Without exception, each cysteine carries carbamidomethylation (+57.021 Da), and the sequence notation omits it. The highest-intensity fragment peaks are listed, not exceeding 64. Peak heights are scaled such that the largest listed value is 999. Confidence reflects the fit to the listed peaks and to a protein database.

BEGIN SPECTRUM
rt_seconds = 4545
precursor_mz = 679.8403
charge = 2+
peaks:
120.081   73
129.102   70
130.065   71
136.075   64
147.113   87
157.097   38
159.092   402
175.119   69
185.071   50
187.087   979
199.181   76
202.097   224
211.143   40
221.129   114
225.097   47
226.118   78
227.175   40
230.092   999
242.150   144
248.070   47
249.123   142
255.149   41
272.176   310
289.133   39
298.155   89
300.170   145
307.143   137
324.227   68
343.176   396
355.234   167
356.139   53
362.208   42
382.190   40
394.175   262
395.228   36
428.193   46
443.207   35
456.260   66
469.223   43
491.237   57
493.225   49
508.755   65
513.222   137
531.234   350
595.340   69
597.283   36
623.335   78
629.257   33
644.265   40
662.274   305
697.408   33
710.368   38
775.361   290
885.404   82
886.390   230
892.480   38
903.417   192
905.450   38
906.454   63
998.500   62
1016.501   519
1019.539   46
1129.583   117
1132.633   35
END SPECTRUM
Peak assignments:
147.113 → y1
307.143 → y2
394.175 → y3
531.234 → y4
662.274 → y5
775.361 → y6
903.417 → y7
1016.501 → y8
508.755 → y8²⁺
1129.583 → y9
230.092 → b1
343.176 → b2
456.260 → b3
697.408 → b5
129.102 → y1-H2O
289.133 → y2-H2O
513.222 → y4-H2O
644.265 → y5-H2O
885.404 → y7-H2O
886.390 → y7-NH3
443.207 → y7-H2O²⁺
202.097 → a1
199.181 → internal IL-CO
225.097 → internal HS
227.175 → internal IL
242.150 → internal LQ
248.070 → internal SC
355.234 → internal ILQ
356.139 → internal MHS
382.190 → internal LMH
469.223 → internal LMHS
159.092 → W immonium
Candidate: (carb)-WILQLMHSCK (very strong, 99%)
Monoisotopic mass: 1357.6635 Da; Precursor mass error: +1.9 ppm; Bonds covered: 9 of 9; From protein: Exocyst complex component 2 (EXOC2, Q96KP1); Protein positions: 380-389; Protein's organism: Homo sapiens; Observed mass: 1357.666 Da; Order not shown by the fragments: none

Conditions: The origin of the sample is Homo sapiens. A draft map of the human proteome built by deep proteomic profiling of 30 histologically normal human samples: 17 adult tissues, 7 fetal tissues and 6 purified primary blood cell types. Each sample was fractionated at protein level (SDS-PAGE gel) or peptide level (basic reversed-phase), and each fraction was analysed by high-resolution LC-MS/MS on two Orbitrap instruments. The sample: clinical group: histologically normal; time: adult; material: monocytes; extract: basic reversed-phase peptide fractionation; method: basic reversed-phase fractionation, LTQ Orbitrap Elite; fraction: 07. The digestion used trypsin. Spectra were acquired by HCD fragmentation.